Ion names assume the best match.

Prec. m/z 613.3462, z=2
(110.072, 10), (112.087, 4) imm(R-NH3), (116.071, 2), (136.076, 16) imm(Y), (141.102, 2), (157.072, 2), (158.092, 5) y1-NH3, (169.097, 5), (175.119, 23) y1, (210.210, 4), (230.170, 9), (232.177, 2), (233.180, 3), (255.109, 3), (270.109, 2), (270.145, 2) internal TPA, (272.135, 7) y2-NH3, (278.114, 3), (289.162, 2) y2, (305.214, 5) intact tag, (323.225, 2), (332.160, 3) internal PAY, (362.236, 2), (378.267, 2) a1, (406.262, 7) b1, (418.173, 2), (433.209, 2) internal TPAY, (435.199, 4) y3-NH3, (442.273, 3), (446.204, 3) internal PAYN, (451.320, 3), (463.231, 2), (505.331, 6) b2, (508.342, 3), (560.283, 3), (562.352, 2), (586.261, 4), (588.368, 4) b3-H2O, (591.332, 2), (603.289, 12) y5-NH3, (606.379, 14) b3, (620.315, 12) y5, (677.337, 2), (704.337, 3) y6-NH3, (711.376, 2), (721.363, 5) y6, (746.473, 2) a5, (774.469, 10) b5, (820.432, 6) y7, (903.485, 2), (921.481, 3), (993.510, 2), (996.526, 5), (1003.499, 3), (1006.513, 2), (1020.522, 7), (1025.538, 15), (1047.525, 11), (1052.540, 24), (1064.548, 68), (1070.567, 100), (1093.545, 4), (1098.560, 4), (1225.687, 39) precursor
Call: (tmtpro)-TVTPAYNR
Conf.: almost certain
Modifications: a TMTpro tag on the N-terminus; Chemical formula: C48[13C]7H89N13[15N]2O16; Monoisotopic mass: 1224.6787 Da; Precursor mass error: -0.7 ppm; Share of listed intensity explained: 37%; Taxon: Homo sapiens; Neutral mass: 1224.678 Da; Order not fixed by the main ion series: P4-A5

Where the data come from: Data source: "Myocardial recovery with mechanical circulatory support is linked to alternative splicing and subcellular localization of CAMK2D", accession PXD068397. The origin of the sample is Homo sapiens. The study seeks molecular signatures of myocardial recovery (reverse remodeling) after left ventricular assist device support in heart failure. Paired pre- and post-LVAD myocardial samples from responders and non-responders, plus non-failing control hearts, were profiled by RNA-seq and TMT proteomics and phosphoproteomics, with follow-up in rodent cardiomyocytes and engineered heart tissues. Digestion enzyme: trypsin. MS/MS acquired on Q Exactive HF-X. Fragment peaks have been charge-reduced to 1+ wherever their charge could be determined.